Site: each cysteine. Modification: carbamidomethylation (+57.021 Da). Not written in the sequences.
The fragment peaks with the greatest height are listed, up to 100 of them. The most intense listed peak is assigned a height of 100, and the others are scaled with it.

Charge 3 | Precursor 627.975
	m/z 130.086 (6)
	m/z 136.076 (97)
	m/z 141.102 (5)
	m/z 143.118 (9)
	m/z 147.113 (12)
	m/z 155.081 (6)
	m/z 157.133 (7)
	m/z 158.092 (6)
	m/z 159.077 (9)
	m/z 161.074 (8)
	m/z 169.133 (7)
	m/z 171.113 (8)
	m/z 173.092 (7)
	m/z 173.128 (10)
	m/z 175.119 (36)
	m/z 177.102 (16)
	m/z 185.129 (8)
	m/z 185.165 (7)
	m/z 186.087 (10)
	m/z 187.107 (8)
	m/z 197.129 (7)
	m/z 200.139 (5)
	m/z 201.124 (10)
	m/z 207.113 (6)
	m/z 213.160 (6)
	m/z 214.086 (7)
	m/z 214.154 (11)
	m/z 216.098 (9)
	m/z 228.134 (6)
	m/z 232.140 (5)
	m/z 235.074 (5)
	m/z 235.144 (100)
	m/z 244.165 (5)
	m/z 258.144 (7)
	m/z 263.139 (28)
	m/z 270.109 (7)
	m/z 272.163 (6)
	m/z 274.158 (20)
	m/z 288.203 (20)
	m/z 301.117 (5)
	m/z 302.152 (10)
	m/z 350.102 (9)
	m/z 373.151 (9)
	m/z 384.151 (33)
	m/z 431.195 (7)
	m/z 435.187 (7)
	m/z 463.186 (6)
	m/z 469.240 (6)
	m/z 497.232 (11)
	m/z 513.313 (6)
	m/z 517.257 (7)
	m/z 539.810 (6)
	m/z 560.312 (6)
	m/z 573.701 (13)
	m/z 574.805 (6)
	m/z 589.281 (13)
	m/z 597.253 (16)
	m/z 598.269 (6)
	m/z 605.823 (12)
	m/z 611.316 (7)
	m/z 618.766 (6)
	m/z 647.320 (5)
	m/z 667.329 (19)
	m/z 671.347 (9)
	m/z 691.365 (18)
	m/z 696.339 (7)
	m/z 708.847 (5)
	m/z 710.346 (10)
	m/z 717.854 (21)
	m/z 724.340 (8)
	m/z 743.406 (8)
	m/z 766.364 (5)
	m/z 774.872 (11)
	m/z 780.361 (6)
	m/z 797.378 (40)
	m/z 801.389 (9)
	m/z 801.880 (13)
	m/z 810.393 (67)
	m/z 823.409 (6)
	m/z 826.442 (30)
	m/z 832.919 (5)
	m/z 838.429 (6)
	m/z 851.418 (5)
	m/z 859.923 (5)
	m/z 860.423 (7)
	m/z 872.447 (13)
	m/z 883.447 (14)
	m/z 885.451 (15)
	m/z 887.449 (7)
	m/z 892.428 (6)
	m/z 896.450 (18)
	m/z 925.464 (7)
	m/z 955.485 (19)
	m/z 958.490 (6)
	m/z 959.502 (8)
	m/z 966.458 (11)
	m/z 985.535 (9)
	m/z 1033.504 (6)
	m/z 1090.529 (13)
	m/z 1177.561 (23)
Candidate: YVANTGVSGHVSLGSYDR
Probability correct: 99%
Competing matches: none in contention
Mods: none; Elemental formula: C81H124N24O28; Calculated mass: 1880.9017 Da; Matched intensity: 52%; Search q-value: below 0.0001
Identified fragments:
136.076,immonium Y
143.118,int VA-CO
158.092,y1-NH3
159.077,int TG
171.113,int VA
173.128,int SL-CO
175.119,y1
186.087,int AN
187.107,int VS
201.124,int SL
216.098,int NT
235.144,a2
258.144,int TGV
263.139,b2
431.195,b4-NH3
517.257,y9²⁺
589.281,y11²⁺
667.329,y13²⁺
708.847,y14-H2O²⁺
710.346,y6
717.854,y14²⁺
766.364,y15-NH3²⁺
774.872,y15²⁺
780.361,y7-NH3
797.378,y7
801.389,y16-H2O²⁺
801.880,y16-NH3²⁺
810.393,y16²⁺
851.418,y17-NH3²⁺
859.923,y17²⁺
860.423,y17²⁺ isotope
896.450,y8
1033.504,y9
1090.529,y10
1177.561,y11

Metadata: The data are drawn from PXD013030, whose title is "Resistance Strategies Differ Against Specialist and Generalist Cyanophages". Proteins were digested with trypsin. Run on Q Exactive, fragmented with HCD.